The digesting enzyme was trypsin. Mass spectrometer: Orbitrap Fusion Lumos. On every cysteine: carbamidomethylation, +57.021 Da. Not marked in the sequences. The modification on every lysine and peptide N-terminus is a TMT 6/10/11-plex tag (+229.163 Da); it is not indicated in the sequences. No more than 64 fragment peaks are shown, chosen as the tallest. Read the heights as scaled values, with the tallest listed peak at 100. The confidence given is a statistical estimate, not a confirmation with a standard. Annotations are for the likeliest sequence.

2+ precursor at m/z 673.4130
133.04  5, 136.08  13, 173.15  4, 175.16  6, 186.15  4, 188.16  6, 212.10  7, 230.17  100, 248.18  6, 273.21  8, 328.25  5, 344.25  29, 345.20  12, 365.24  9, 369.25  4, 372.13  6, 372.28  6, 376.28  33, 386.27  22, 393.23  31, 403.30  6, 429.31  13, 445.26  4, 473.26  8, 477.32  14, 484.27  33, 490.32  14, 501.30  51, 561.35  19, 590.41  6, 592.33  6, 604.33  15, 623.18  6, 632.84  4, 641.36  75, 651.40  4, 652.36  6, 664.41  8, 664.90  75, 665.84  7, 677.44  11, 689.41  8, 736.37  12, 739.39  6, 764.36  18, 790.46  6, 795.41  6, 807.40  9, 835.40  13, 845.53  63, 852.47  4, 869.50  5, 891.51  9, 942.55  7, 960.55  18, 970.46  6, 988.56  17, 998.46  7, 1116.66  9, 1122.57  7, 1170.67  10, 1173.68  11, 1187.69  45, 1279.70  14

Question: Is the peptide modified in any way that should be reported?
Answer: No modifications to list.

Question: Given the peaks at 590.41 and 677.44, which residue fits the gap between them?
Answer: The step is 87.03; serine (S) has residue mass 87.03 and matches it.

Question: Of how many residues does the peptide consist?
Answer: The peptide has 8 residues.

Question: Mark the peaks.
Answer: y1 +K 376.28; y2 +T 477.32; y3 +L 590.41; y4 +S 677.44; y6 +PA 845.53; y7 +D 960.55; b1 +R 386.27; b2 +D 501.30; b6 869.50; y7-H2O 942.55; b2-NH3 484.27; b4-NH3 652.36; b5-NH3 739.39; b6-NH3 852.47; p-H2O 2+ 664.41; p-NH3 2+ 664.90; cleaved tag 230.17

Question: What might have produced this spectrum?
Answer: RDPASLTK, 0.99

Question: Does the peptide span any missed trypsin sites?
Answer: 1 in total, after R1.

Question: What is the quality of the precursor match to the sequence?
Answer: The calculated m/z equals 673.4138; accordingly, the error equals -1.2 ppm.

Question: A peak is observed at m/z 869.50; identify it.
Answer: m/z 869.50 is due to b6, that is, the first 6 residues (RDPASL), charge 1+.